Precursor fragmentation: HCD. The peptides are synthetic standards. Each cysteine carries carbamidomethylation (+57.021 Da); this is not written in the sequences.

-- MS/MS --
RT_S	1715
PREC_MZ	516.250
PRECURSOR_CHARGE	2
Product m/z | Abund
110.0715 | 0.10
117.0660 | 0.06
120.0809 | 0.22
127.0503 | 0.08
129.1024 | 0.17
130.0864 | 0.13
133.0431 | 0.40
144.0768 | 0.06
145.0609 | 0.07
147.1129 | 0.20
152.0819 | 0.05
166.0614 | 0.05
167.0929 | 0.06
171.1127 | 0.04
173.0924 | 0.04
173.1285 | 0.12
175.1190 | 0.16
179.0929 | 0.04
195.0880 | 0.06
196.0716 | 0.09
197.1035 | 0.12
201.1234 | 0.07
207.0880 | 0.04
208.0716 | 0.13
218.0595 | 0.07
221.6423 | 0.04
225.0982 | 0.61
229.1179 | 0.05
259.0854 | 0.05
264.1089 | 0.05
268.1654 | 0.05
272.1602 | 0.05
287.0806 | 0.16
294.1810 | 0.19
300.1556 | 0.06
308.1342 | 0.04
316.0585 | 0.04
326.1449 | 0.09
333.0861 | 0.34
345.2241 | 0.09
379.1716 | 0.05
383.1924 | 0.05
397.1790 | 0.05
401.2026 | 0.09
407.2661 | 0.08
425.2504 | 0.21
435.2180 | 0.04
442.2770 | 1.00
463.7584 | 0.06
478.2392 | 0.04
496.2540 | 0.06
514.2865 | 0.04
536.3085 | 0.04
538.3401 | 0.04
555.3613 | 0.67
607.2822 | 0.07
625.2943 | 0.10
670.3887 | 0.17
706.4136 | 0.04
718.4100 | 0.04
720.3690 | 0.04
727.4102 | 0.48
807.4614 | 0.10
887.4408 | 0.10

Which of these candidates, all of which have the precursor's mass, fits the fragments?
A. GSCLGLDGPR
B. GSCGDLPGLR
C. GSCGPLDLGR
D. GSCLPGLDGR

B

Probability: 99%
Fragment ions: 175.1190 is y1; 345.2241 is y3; 442.2770 is y4; 555.3613 is y5; 670.3887 is y6; 727.4102 is y7; 887.4408 is y8; 145.0609 is b2; 425.2504 is y4-NH3; 538.3401 is y5-NH3; 435.2180 is y8-H2O++; 127.0503 is b2-H2O; 287.0806 is b3-H2O; 117.0660 is a2; 171.1127 is GL internal; 201.1234 is DL-CO internal; 218.0595 is CG internal; 229.1179 is DL internal; 268.1654 is LPG internal; 333.0861 is CGD internal; 383.1924 is GDLP internal; 133.0431 is C(cam) immonium